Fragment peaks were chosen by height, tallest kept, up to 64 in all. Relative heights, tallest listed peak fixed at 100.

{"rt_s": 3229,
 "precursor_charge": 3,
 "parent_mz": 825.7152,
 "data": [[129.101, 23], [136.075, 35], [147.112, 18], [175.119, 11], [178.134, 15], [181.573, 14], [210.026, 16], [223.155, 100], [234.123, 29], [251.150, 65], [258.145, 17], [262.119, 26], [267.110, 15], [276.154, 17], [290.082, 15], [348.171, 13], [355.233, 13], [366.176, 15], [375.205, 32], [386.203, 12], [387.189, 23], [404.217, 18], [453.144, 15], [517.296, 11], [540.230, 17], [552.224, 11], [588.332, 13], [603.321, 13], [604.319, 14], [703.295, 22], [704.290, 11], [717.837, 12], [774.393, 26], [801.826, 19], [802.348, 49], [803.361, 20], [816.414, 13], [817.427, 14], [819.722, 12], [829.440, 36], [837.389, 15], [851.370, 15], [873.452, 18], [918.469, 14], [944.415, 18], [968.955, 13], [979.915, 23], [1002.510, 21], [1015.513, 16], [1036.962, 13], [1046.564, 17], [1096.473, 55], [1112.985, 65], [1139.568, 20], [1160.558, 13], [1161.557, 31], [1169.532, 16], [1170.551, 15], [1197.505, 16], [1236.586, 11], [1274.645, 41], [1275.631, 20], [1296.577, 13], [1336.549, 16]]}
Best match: HIDCAYVYQNEHEVGEAIQEK, 0.99
PTMs: none; Molecular formula: C107H159N29O37S; Calculated mass: 2474.1172 Da; Error: +2.6 ppm; Intensity explained: 57%; Cleavages seen: 15 of 20; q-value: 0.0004; Species: Homo sapiens
Annotated peaks:
m/z 223.16: a2
m/z 1112.99: y19++
m/z 251.15: b2
m/z 802.35: b7
m/z 136.08: immonium Y
m/z 774.39: y7
m/z 979.92: b17++
m/z 129.10: y1-H2O
m/z 387.19: y3-NH3
m/z 703.30: b6
m/z 1002.51: y9
m/z 1139.57: y10
m/z 801.83: b13++
m/z 147.11: y1
m/z 404.22: y3
m/z 944.42: b16++
m/z 873.45: y8
m/z 276.15: y2
m/z 258.15: y2-H2O
m/z 540.23: b5
m/z 1169.53: y20++
m/z 1336.55: b11
m/z 290.08: internal DCA
m/z 851.37: b14++
m/z 366.18: b3
m/z 837.39: y14++
m/z 453.14: internal DCAY
m/z 267.11: internal EH
m/z 348.17: b3-H2O
m/z 588.33: y5
m/z 386.20: y3-H2O
m/z 819.72: parent-H2O+++
m/z 517.30: y4

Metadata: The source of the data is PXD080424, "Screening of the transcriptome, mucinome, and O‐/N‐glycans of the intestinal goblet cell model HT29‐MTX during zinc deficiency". Sampled organism(s): Homo sapiens. The sample was digested using trypsin. Measured on Orbitrap Eclipse (HCD).